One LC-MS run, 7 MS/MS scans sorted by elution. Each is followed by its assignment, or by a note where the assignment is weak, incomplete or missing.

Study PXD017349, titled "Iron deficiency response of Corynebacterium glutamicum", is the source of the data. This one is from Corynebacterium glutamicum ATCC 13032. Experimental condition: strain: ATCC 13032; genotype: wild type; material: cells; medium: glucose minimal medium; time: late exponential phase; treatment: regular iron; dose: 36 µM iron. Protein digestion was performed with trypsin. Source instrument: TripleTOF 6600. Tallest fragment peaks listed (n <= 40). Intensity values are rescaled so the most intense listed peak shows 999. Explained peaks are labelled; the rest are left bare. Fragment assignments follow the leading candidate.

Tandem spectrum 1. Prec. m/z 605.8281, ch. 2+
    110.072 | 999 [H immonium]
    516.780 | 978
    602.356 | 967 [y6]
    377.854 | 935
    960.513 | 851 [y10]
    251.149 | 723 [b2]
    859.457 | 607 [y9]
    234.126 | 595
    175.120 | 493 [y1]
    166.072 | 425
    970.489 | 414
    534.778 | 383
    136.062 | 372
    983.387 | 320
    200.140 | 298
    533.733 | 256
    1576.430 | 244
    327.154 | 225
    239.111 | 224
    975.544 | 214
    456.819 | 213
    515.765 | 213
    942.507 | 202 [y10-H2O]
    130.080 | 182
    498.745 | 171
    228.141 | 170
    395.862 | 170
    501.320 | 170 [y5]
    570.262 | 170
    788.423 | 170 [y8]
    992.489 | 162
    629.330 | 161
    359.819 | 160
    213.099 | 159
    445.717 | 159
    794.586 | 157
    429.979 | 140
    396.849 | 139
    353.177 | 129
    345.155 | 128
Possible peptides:
1. IHTAADTGVIGR - 0.99
Molecular formula: C51H87N17O17
Backbone bonds with an ion: 6 of 11
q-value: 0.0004

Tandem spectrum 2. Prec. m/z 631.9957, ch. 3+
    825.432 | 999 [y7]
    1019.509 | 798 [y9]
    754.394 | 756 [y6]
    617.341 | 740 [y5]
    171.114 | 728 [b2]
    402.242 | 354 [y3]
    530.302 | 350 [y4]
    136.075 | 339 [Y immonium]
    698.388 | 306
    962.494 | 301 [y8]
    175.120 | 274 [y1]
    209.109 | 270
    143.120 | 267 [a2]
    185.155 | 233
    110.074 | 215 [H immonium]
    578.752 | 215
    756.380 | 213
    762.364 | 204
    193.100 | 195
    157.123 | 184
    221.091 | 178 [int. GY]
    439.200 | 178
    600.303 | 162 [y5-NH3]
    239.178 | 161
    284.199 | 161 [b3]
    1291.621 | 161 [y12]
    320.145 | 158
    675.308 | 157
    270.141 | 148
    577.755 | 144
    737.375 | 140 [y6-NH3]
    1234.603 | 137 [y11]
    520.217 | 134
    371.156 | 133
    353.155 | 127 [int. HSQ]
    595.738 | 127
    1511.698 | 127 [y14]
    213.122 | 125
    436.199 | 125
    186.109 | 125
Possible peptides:
1. VAIVGYGSQGHAHSQNLR - 0.99
Molecular formula: C81H128N28O25
Backbone bonds with an ion: 13 of 17
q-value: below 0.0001

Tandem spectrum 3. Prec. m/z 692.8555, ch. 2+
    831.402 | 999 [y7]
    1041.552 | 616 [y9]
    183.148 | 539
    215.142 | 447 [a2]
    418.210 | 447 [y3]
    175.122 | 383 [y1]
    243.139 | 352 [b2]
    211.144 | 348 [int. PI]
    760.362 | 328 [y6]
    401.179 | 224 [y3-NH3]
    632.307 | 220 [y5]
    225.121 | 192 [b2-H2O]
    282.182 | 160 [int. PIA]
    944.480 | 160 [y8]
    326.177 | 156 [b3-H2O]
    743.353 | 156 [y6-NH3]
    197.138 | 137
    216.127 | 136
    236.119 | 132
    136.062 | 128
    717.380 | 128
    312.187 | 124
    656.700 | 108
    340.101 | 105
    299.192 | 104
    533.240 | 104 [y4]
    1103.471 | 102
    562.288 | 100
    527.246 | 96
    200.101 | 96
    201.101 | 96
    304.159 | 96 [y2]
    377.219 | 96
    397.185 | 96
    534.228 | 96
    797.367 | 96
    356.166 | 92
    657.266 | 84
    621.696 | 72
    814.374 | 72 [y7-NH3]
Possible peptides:
1. ELTPIAQVDNER - 0.99
Molecular formula: C58H97N17O22
Backbone bonds with an ion: 10 of 11
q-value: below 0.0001

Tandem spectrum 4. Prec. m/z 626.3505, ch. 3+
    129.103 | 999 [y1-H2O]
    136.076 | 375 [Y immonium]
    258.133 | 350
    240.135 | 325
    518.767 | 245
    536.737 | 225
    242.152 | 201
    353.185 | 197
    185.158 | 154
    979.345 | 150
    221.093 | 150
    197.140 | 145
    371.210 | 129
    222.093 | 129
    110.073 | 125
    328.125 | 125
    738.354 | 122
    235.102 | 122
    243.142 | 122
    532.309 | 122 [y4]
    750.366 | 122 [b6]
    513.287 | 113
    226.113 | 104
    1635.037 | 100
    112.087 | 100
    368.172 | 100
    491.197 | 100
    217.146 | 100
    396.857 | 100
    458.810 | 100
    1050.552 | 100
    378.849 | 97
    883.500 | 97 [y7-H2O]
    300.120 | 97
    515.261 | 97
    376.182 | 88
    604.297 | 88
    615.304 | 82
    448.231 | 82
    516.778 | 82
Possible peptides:
1. IKESEYLLQLQEKQK - 0.60

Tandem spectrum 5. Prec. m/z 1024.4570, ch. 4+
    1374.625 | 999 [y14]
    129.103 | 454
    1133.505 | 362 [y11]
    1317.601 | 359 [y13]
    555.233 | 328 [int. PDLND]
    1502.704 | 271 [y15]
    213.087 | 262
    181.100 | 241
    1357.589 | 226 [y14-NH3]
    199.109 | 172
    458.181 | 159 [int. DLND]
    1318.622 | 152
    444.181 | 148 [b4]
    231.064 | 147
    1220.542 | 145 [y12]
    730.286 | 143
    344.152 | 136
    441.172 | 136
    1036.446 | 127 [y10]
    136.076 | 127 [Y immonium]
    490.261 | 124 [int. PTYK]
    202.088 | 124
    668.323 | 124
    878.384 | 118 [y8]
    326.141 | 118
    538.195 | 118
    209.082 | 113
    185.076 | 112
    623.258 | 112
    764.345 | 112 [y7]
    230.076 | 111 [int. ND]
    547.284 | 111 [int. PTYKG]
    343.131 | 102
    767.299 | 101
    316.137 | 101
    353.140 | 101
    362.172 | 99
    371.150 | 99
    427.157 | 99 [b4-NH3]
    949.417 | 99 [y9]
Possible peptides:
1. NSNQNFDQPDLNDLDDDSAIPTYKGPSPSANSSNATER - 0.90
Molecular formula: C168H256N50O70
Backbone bonds with an ion: 10 of 37
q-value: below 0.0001

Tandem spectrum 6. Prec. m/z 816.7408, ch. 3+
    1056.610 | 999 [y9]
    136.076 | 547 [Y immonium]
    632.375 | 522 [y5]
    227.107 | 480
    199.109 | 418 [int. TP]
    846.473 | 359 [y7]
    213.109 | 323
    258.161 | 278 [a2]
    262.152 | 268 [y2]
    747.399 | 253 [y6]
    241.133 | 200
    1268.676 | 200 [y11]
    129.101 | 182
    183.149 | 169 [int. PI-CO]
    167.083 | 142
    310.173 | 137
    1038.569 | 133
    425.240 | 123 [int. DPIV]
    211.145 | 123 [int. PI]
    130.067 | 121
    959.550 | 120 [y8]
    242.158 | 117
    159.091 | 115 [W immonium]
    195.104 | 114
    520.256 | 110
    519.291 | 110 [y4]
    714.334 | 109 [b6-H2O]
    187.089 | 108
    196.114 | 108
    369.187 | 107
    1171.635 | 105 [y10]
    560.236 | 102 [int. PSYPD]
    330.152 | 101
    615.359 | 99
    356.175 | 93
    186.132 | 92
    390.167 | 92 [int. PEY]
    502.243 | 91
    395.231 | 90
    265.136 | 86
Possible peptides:
1. WVPEYGTPSYPDPIVDLKESR - 0.90
Molecular formula: C113H166N26O35
Backbone bonds with an ion: 9 of 20
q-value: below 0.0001

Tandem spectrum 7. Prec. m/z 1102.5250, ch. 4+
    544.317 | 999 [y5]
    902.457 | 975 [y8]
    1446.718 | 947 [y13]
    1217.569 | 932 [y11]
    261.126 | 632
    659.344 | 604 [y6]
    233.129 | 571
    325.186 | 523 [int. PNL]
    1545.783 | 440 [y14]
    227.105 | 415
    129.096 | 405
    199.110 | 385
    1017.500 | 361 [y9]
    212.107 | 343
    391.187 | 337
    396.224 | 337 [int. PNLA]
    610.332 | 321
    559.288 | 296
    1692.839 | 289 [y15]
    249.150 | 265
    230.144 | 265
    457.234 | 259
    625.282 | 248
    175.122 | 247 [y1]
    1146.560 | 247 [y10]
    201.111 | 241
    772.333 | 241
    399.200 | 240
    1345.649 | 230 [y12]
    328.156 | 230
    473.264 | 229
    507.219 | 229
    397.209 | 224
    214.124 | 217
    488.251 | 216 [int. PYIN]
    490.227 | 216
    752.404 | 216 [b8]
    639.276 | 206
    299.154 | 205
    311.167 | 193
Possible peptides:
1. AGIDPNLAVFEDDPESEEAEPYINVFVTKAEDKDDANIAR - 0.90
Molecular formula: C192H292N48O71
Backbone bonds with an ion: 12 of 39
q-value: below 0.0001